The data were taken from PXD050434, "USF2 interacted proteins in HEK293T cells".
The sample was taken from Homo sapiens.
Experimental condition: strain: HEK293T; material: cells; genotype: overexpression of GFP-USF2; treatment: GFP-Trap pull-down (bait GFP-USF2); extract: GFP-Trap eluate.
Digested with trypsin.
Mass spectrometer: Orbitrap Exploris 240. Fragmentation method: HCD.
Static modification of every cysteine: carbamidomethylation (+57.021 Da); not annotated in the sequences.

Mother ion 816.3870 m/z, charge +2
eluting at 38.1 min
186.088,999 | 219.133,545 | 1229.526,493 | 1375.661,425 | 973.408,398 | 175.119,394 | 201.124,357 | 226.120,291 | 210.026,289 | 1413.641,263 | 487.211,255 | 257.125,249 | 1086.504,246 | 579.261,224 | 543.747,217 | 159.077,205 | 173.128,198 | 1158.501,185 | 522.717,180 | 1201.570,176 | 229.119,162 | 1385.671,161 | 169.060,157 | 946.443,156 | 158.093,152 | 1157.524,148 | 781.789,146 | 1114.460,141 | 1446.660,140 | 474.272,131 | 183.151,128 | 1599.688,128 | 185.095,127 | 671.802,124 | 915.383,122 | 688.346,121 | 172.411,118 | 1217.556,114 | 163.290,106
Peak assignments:
a2 158.093
int. AS 159.077
b2-NH3 169.060
b2 186.088
y2-H2O 201.124
y2 219.133
int. DL 229.119
b3 257.125
b12++ 671.802
b11 1229.526
y12 1375.661
b13 1413.641
y13 1446.660
Leading candidate: ANAPSCDRLEDLASL, probability 80%
Measured neutral mass: 1630.759 Da